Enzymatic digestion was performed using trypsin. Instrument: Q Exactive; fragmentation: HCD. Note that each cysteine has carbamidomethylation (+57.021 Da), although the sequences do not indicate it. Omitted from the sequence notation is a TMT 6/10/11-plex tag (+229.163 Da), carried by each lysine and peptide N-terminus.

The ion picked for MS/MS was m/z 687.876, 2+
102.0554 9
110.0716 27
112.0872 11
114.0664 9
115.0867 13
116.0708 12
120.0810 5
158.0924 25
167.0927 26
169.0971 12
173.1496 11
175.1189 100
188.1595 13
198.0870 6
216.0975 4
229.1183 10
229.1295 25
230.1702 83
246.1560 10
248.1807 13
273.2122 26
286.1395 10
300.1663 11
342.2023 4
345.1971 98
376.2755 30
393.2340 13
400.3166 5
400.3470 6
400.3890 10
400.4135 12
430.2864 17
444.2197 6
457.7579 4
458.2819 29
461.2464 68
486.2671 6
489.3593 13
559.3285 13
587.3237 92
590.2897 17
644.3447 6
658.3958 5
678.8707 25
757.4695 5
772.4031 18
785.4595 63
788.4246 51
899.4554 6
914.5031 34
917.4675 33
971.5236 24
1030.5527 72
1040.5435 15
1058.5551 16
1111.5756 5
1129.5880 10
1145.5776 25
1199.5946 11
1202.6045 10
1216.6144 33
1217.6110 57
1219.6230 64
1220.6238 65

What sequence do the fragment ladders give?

The uncharged mass of the precursor at m/z 687.876 (2+) is 1373.737 Da.

From a start of water plus a proton (19.018), the y ions read from the C-terminal end:
y1 175.1189: +156.1011 = R
y2 246.1560: +71.0371 = A
y? 461.2464: +215.0904 = a gap consistent with N + T, or Q + S
y? 590.2897: +129.0433 = E
y? 788.4246: +198.1349 = maybe V + V
y? 917.4675: +129.0429 = E
y? 1030.5527: +113.0852 = L/I
MH+ - last y ion: 344.19 = D with the terminal +229.16

b series, N-terminal end first, starting from the mass of a proton (1.007):
b1 345.1971: +344.1898 = D with the terminal +229.16
b2 458.2819: +113.0848 = L/I
b3 587.3237: +129.0418 = E
b5 785.4595: +198.1358 = maybe V + V
b6 914.5031: +129.0436 = E
b7 971.5236: +57.0205 = G
b8 1058.5551: +87.0315 = S
b9 1129.5880: +71.0329 = A
Gap from the last b ion to MH+ - H2O: 227.15 = a gap consistent with A + R, or L/I + N, or Q + V

Result: DLE[gap 198.1358]EGSAAR, incomplete where a mass is shown. L stands for leucine or isoleucine, which have the same mass.

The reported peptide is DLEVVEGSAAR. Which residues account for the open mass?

VV weighs 198.137, for the gap of 198.1358.
Whole peptide: calculated 1373.735 Da, measured 1373.737.

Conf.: 99%
Fragment matches:
102.0554 E immonium
112.0872 R-NH3 immonium
158.0924 y1-NH3+
175.1189 y1+
198.0870 internal-GSA-H2O
216.0975 internal-GSA
229.1183 internal-EV
229.1295 y2-NH3+
230.1702 cleaved tag
246.1560 y2+
286.1395 internal-VEG
300.1663 y3-NH3+
342.2023 internal-LEV
345.1971 b1+
430.2864 a2+
444.2197 y5-NH3+
458.2819 b2+
461.2464 y5+
559.3285 a3+
587.3237 b3+
590.2897 y6+
678.8707 p-H2O++
757.4695 a5+
785.4595 b5+
788.4246 y8+
899.4554 y9-H2O+
914.5031 b6+
917.4675 y9+
971.5236 b7+
1030.5527 y10+
1040.5435 b8-H2O+
1058.5551 b8+
1111.5756 b9-H2O+
1129.5880 b9+